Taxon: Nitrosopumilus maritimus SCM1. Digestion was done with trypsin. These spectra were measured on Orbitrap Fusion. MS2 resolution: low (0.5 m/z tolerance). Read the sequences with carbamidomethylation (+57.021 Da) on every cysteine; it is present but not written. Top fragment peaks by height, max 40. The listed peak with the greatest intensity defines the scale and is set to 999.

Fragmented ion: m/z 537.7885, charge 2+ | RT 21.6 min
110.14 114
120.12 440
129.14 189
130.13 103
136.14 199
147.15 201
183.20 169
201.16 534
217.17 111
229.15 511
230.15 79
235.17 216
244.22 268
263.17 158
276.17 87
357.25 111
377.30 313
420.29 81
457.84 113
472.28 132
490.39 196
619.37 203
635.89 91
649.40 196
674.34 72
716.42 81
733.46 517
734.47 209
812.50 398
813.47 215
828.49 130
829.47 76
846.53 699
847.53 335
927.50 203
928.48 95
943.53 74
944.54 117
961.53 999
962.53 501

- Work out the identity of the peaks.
  129.14,y_1-H2O
147.15,y_1
201.16,a_2
229.15,b_2
276.17,y_2
377.30,y_3
472.28,y_8-H2O++ or y_4-H2O
490.39,y_4
619.37,y_5
716.42,y_6-NH3
733.46,y_6
734.47,y_6 iso1
828.49,y_7-H2O
846.53,y_7
847.53,y_7 iso1
943.53,y_8-H2O
944.54,y_8-NH3
961.53,y_8
962.53,y_8 iso1

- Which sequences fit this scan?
  IDLNEITEK (99%)